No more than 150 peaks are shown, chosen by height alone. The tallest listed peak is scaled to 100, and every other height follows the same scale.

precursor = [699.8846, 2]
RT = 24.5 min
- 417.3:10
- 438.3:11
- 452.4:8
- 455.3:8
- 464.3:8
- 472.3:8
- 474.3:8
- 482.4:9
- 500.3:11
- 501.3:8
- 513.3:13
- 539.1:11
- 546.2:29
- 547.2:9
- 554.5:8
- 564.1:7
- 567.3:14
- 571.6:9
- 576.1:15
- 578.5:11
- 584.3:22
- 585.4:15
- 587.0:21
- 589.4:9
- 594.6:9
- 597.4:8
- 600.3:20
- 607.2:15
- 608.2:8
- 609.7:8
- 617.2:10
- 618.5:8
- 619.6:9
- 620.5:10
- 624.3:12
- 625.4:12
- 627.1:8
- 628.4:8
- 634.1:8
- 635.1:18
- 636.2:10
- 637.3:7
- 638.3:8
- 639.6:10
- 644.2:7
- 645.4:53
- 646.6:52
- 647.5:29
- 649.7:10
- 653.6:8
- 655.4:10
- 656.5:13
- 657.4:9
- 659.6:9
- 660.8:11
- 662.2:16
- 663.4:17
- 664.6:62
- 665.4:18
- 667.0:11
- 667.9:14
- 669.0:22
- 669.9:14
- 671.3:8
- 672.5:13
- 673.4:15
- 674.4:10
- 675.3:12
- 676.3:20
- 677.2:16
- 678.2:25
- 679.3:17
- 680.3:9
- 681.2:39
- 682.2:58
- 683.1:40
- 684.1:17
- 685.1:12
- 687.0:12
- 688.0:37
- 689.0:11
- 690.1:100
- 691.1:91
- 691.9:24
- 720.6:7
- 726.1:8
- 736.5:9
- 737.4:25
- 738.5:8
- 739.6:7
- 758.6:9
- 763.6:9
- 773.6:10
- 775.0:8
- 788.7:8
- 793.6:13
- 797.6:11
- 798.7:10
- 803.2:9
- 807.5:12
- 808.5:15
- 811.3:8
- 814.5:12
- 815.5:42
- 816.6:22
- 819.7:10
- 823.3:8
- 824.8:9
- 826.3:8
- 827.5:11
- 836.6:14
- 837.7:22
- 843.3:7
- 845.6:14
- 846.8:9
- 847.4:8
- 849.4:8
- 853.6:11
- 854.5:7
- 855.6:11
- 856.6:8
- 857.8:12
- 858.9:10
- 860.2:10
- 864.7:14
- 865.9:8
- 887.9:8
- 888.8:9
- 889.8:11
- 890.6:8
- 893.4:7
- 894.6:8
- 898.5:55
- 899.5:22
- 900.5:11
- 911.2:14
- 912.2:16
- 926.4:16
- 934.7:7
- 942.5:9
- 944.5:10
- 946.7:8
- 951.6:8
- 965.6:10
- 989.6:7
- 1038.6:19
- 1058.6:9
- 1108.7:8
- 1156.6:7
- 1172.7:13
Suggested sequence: LLNNEGIVEIER
How sure: 99%
Lower-ranked matches: none
PTMs: none
Elemental formula: C60H103N17O21
Error: +2.3 ppm
Matched intensity: 12%
Bond coverage: 8 of 11
From protein: Domain_of_uncharacterized_function_(DUF4139)_-_pu tative (LINF_290028700, A0A6L0XIZ9)
Organism: Leishmania infantum
Precursor neutral mass: 1397.755 Da
Residues whose order the peaks leave open: I10-R12
Peak identities: 417.3 y3, 438.3 b4-NH3, 455.3 b4, 546.2 y4, 547.2 y4 M+1, 567.3 b5-NH3, 584.3 b5, 645.4 y5, 758.6 y6, 815.5 y7, 816.6 y7 M+1, 853.6 b8, 854.5 b8 M+1, 944.5 y8, 1058.6 y9, 1172.7 y10

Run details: The sample was prepared from Leishmania infantum. Sample conditions: material: promastigote cells; genotype: 3xmyc-mCherry::SKP1 tagged; treatment: anti-myc pull-down, bait SKP1; extract: anti-myc immunoprecipitate, on-bead tryptic digest. The proteins were cleaved with trypsin. The peptide ions were fragmented by CID; the mass spectrometer was LTQ Orbitrap Velos. Fragment tolerance: 0.5 m/z.